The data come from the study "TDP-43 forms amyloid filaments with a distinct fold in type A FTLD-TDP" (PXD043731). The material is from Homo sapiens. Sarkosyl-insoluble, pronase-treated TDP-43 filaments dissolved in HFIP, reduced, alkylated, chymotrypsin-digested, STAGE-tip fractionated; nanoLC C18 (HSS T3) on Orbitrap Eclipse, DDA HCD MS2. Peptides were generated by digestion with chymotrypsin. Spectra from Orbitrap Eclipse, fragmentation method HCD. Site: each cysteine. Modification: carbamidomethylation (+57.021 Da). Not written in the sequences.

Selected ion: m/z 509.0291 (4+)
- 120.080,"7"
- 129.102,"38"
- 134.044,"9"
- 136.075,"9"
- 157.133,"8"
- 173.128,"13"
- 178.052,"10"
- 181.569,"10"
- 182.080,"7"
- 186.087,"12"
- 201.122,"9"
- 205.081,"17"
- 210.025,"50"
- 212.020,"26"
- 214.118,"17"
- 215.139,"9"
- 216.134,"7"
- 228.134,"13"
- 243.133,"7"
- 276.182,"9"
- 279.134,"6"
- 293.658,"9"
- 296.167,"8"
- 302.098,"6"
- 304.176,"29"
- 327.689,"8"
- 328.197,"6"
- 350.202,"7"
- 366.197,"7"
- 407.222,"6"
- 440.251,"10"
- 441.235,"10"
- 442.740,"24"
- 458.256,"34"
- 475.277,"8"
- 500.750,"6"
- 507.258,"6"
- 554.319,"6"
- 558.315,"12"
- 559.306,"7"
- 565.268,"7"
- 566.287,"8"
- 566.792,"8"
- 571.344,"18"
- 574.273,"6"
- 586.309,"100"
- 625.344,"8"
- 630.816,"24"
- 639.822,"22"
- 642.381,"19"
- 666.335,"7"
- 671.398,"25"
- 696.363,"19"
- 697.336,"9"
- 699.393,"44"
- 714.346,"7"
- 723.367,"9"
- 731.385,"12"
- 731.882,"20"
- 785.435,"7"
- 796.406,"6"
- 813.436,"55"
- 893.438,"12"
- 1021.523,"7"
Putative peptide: KSLEIAIEQKKEECSKL
Match probability: 0.99
Lower-ranked matches: none found
Mods: only the fixed ones
Molecular formula: C87H153N23O30S
Monoisotopic mass: 2032.0874 Da
Error: -0.1 ppm
Cleavages seen: 8 of 16
Species: Homo sapiens
Order not fixed by the main ion series: K1-S2, L3-E4, E8-Q9, K11-E13, C14-L17
Peak labels:
- 120.080,"7" [n/a]
- 129.102,"38" [n/a]
- 134.044,"9" [n/a]
- 136.075,"9" [n/a]
- 157.133,"8" [n/a]
- 173.128,"13" [n/a]
- 178.052,"10" [n/a]
- 181.569,"10" [n/a]
- 182.080,"7" [n/a]
- 186.087,"12" [n/a]
- 201.122,"9" [n/a]
- 205.081,"17" [n/a]
- 210.025,"50" [n/a]
- 212.020,"26" [n/a]
- 214.118,"17" [n/a]
- 215.139,"9" [n/a]
- 216.134,"7" [b2]
- 228.134,"13" [n/a]
- 243.133,"7" [n/a]
- 276.182,"9" [n/a]
- 279.134,"6" [n/a]
- 293.658,"9" [n/a]
- 296.167,"8" [n/a]
- 302.098,"6" [n/a]
- 304.176,"29" [n/a]
- 327.689,"8" [n/a]
- 328.197,"6" [n/a]
- 350.202,"7" [n/a]
- 366.197,"7" [n/a]
- 407.222,"6" [n/a]
- 440.251,"10" [b4-H2O]
- 441.235,"10" [b4-NH3]
- 442.740,"24" [n/a]
- 458.256,"34" [b4]
- 475.277,"8" [n/a]
- 500.750,"6" [n/a]
- 507.258,"6" [y4]
- 554.319,"6" [b5-NH3]
- 558.315,"12" [n/a]
- 559.306,"7" [n/a]
- 565.268,"7" [n/a]
- 566.287,"8" [n/a]
- 566.792,"8" [y9-NH3^2]
- 571.344,"18" [b5]
- 574.273,"6" [n/a]
- 586.309,"100" [n/a]
- 625.344,"8" [n/a]
- 630.816,"24" [y10-H2O^2]
- 639.822,"22" [y10^2]
- 642.381,"19" [b6]
- 666.335,"7" [n/a]
- 671.398,"25" [n/a]
- 696.363,"19" [y11^2]
- 697.336,"9" [n/a]
- 699.393,"44" [n/a]
- 714.346,"7" [n/a]
- 723.367,"9" [y12-NH3^2]
- 731.385,"12" [n/a]
- 731.882,"20" [y12^2]
- 785.435,"7" [n/a]
- 796.406,"6" [n/a]
- 813.436,"55" [n/a]
- 893.438,"12" [y7]
- 1021.523,"7" [y8]